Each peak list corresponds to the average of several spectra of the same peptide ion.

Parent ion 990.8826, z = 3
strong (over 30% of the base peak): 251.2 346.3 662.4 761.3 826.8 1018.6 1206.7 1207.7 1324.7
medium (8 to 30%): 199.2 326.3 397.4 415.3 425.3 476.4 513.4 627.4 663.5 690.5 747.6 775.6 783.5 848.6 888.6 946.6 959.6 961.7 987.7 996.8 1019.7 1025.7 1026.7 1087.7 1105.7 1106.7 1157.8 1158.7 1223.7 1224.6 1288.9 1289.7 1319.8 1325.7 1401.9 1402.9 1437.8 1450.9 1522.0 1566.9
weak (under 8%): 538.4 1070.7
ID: HLLPVPRPDPEVVAMLTSGLTASISLEK
How sure: 0.90
Modifications: none | Chemical formula: C133H224N34O40S | Calculated monoisotopic mass: 2969.6260 Da | Matched intensity: 61% | Bonds covered: 13 of 27
Matched peaks: b2 at 251.2; b3-H2O at 346.3; y4 at 476.4; b9++ at 513.4; y7 at 747.6; b14++ or y15++ at 761.3; b15++ at 826.8; y8 at 848.6; y9 at 961.7; b19-H2O++ at 996.8; y10 at 1018.6; y10 isotope at 1019.7; b9 at 1025.7; b9 isotope at 1026.7; y21-H2O++ at 1070.7; y11-H2O at 1087.7; y11 at 1105.7; y11 isotope at 1106.7; y22++ at 1157.8; y12 at 1206.7; y12 isotope at 1207.7; y13 at 1319.8; y14 at 1450.9; y15 at 1522.0

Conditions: Organism of origin: Zea mays. The peptide ions were fragmented by HCD. Fragment masses are of low resolution, good to about 0.5 m/z.